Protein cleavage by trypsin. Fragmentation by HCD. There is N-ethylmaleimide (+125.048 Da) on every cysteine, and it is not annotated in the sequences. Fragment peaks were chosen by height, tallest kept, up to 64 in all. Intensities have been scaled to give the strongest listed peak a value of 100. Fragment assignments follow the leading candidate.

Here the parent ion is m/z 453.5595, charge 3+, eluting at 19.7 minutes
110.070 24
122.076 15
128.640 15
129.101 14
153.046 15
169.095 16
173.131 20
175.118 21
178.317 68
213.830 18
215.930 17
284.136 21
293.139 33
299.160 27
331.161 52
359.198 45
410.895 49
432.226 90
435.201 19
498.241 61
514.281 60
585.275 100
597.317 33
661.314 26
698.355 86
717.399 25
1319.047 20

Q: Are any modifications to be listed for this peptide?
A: The answer is yes: oxidation on M1 and oxidation on M5.

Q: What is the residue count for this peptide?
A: A total of 11 residues.

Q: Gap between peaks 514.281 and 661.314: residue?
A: The gap is 147.033, which matches methionine (M) with oxidation, residue mass 147.035.

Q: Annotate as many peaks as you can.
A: 110.070 is imm H, 175.118 is y1, 284.136 is y5-H2O²⁺, 293.139 is y5²⁺, 331.161 is b5²⁺, 432.226 is precursor-CH4SO³⁺, 498.241 is y4, 514.281 is b4, 585.275 is y5, 597.317 is y10-H2O²⁺, 661.314 is b5, 698.355 is y6

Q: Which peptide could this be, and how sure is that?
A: M(ox)RPLM(ox)LSGHER - confident

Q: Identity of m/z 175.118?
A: Peak at m/z 175.118, assigned y1: the last residue (R), charge 1+.

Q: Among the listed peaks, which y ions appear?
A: y1, y4, y5 and y6.

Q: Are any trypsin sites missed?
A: No site was missed.

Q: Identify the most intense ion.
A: The peak at m/z 585.275 is the ion y5, which here means the last 5 residues (SGHER), charge 1+.